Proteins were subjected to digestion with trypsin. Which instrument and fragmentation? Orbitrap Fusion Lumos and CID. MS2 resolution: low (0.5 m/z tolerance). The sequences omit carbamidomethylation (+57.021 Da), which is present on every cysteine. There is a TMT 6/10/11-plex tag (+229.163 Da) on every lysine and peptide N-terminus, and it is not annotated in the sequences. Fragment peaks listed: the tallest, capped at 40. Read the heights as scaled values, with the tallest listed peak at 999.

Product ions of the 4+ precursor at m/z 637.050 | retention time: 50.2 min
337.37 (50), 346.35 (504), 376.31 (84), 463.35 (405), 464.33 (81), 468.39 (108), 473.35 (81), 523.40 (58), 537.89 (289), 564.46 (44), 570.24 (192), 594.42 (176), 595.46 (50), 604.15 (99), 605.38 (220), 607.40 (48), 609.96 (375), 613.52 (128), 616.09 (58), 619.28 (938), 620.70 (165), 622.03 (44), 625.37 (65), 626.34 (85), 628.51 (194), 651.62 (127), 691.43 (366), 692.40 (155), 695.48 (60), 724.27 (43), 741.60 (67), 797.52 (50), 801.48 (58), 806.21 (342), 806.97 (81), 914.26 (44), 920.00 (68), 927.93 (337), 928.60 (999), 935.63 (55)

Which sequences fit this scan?
SHENCNQNMHEPFPMSK, confident

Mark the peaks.
- y1 +K, 376.31
- y2 +S, 463.35
- y3 +M, 594.42
- y4 +P, 691.43
- y4++, 346.35
- y6 +PF, 935.63
- y6++, 468.39
- b8++, 607.40
- b10++ +MH, 741.60
- b11++ +E, 806.21
- b11+++, 537.89
- b12+++ +P, 570.24
- b13++ +F, 927.93
- b13+++, 619.28
- b14+++ +P, 651.62
- y2 M+1, 464.33
- y3 M+1, 595.46
- y4 M+1, 692.40

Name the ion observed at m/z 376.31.
The m/z 376.31 peak is y1, meaning the last residue (K), charge 1+.

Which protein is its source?
Serine/threonine-protein kinase 3 (STK3, Q13188), residues 406 to 422.

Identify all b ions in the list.
b8, b10, b11, b12, b13 and b14.